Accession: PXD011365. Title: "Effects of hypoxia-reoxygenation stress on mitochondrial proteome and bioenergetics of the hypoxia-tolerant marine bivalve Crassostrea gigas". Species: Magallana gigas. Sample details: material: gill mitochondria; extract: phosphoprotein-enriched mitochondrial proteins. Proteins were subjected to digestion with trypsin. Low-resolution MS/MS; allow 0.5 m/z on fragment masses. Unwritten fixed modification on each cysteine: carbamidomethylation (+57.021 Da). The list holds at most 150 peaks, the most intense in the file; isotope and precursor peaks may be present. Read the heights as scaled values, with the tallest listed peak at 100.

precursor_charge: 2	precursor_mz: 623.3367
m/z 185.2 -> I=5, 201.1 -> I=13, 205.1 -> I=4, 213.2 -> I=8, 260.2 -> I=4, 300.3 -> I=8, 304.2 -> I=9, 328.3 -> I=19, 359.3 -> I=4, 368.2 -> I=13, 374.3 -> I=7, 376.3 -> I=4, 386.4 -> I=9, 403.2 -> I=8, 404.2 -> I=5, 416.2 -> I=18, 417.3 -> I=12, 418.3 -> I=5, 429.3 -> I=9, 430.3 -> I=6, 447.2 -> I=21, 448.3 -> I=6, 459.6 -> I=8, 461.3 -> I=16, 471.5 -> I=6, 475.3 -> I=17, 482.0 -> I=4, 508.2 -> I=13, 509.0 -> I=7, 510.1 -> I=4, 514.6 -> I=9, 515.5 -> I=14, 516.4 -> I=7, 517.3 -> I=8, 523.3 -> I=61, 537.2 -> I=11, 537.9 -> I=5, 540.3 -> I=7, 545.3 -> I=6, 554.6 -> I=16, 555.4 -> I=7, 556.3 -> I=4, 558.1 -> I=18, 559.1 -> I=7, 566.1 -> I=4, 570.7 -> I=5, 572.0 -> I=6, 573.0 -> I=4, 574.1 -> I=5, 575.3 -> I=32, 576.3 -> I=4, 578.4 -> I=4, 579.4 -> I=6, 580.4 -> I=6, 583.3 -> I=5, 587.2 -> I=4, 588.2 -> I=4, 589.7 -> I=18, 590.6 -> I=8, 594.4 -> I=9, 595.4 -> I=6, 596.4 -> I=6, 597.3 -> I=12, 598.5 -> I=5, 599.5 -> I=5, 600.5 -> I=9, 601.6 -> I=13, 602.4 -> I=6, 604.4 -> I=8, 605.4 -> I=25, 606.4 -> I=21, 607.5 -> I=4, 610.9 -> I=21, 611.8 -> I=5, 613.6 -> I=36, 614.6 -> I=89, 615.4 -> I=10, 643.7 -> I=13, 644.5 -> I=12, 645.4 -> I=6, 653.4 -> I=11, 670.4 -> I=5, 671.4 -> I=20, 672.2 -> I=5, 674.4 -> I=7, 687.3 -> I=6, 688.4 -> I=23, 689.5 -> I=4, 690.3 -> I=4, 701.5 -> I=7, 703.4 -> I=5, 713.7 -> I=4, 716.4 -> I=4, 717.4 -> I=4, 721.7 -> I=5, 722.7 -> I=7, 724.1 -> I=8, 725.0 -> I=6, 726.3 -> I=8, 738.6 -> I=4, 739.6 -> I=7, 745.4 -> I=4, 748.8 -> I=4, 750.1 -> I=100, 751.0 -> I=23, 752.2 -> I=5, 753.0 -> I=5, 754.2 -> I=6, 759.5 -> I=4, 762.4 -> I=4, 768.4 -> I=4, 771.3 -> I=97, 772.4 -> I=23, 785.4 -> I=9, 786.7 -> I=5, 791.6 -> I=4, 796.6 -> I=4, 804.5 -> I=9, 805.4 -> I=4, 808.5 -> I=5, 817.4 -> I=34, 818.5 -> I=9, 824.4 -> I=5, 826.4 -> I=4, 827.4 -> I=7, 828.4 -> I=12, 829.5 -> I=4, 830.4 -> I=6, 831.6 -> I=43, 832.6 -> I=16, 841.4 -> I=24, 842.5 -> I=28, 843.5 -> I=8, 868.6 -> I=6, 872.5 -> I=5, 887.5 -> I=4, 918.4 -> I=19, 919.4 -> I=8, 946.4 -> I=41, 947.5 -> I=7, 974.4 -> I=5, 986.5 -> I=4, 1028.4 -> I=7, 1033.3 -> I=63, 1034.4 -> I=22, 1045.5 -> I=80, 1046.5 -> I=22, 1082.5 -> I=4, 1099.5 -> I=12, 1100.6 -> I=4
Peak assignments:
- y2, 260.2
- y4, 461.3
- y5, 575.3
- y6, 688.4
- y7, 817.4
- y8, 946.4
- y9, 1045.5
- y9++, 523.3
- b2, 201.1
- b3, 300.3
- b4, 429.3
- b6, 671.4
- b7, 785.4
- b8, 872.5
- b9, 986.5
- b10, 1099.5
- y6-H2O, 670.4
- b5-H2O, 540.3
- b6-H2O, 653.4
- b7-NH3, 768.4
- b10-NH3, 1082.5
- precursor-H2O++, 614.6
- y5 M+1, 576.3
- b6 M+1, 672.2
- y6 M+1, 689.5
- y7 M+1, 818.5
- y8 M+1, 947.5
- y9 M+1, 1046.5
- b10 M+1, 1100.6
Assignment: TVVEELNSNIK
Posterior probability: 0.99
Chemical formula: C53H92N14O20
Monoisotopic mass: 1244.6612 Da
Intensity explained: 29%
Backbone bonds with an ion: 9 of 10
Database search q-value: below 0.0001
Precursor neutral mass: 1244.659 Da